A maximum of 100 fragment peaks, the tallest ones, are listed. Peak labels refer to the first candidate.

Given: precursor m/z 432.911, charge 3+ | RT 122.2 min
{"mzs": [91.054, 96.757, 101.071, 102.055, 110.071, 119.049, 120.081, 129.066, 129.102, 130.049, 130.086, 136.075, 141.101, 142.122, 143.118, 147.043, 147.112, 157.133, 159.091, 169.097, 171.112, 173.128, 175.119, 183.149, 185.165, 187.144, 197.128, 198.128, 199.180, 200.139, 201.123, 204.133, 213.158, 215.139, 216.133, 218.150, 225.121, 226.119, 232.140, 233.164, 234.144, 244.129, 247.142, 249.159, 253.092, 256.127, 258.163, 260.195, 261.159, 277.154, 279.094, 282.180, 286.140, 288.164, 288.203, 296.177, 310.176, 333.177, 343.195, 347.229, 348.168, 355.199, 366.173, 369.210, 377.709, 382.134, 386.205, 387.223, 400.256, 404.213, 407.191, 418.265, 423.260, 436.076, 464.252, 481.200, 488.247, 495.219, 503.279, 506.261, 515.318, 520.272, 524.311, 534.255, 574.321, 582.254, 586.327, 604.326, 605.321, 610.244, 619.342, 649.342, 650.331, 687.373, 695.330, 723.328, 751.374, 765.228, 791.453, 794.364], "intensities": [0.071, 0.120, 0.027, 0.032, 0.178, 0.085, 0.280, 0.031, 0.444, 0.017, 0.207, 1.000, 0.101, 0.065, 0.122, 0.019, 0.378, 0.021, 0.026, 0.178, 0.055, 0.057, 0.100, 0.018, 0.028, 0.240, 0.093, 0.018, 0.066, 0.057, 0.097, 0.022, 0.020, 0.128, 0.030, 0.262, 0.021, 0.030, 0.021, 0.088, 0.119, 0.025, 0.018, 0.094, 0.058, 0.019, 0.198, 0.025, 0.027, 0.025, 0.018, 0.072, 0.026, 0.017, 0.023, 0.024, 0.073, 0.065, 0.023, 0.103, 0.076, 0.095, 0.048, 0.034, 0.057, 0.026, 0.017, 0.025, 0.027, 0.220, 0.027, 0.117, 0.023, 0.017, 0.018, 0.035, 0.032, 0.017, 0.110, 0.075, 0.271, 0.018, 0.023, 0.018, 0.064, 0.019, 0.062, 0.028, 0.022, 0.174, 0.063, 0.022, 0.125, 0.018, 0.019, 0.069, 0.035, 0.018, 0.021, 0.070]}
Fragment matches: y1 +K = 147.112, y2 +S = 234.144, y3 +L = 347.229, y4 +A = 418.265, y5 +P = 515.318, y5^2 = 258.163, b2 +YD = 279.094, b3 +K = 407.191, b4 +V = 506.261, b5 +L = 619.342, b5^2 = 310.176, y1-H2O = 129.102, y1-NH3 = 130.086, y2-H2O = 216.133, y4-H2O = 400.256, y4-NH3^2 = 201.123, y5-H2O^2 = 249.159, b4-H2O = 488.247, internal PAL = 282.180, internal DKV = 343.195, internal PALS = 369.210, imm(Y) = 136.075
Suggested sequence: YDKVLYPALSK (prob. 0.99)
Mods: none | Chemical formula: C62H97N13O17 | Backbone bonds with an ion: 9 of 10 | Protein match: AB hydrolase-1 domain-containing protein (TRIADDRAFT_64238, B3S705) | Residues: 500-510
Likely co-fragmented peptide: DIHDELAVADAK, 3+, precursor 432.89. Ions: y2 = 218.150, y3 = 333.177, y4 = 404.213, b4 = 481.200, y5 = 503.279, y6 = 574.321, b5 = 610.244, b6 = 723.328, b7 = 794.364

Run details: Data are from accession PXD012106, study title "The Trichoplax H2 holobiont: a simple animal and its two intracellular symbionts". Sample origin: Trichoplax sp. H2. Conditions of this sample: material: whole animals. The proteins had been digested by trypsin. Peptides were fragmented with HCD and the spectra were recorded on Q Exactive.